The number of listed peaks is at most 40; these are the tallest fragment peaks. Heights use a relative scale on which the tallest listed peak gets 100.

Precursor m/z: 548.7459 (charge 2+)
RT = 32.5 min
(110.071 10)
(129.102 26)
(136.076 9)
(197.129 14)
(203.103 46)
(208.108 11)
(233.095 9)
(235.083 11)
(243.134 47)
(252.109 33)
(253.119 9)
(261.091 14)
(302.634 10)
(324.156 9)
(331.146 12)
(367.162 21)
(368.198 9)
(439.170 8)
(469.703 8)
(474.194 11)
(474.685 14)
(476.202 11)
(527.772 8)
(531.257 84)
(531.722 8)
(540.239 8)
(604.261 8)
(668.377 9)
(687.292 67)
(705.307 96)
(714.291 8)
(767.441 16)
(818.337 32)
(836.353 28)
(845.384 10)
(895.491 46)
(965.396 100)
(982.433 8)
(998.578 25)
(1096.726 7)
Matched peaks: 110.071 -> H immonium; 233.095 -> internal-TM; 235.083 -> b2-NH3; 243.134 -> y2-H2O; 252.109 -> b2; 261.091 -> internal-ME; 302.634 -> b5 2+; 474.194 -> b8-H2O 2+; 474.685 -> b8-NH3 2+; 476.202 -> b4; 540.239 -> parent-NH3 2+; 604.261 -> b5; 687.292 -> b6-H2O; 705.307 -> b6; 818.337 -> b7-H2O; 836.353 -> b7; 845.384 -> y7; 965.396 -> b8; 982.433 -> y8
Putative peptide: NHSHQTMEL (prob. 0.99)
Modified residues: none
Calculated monoisotopic mass: 1095.4767 Da
Bonds covered: 7 of 8
From protein: E3 ubiquitin-protein ligase RNF19A (RNF19A, Q9NV58)
Species: Homo sapiens
Order not shown by the fragments: S3-H4

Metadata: Origin (species): Homo sapiens. Conditions of this sample: material: primary tumor tissue (colon); clinical group: colorectal adenocarcinoma; extract: HLA class I peptides (W6/32 immunoprecipitation). The spectra come from peptides that were not subjected to protease digestion. Tandem mass spectra were obtained on Orbitrap Ascend.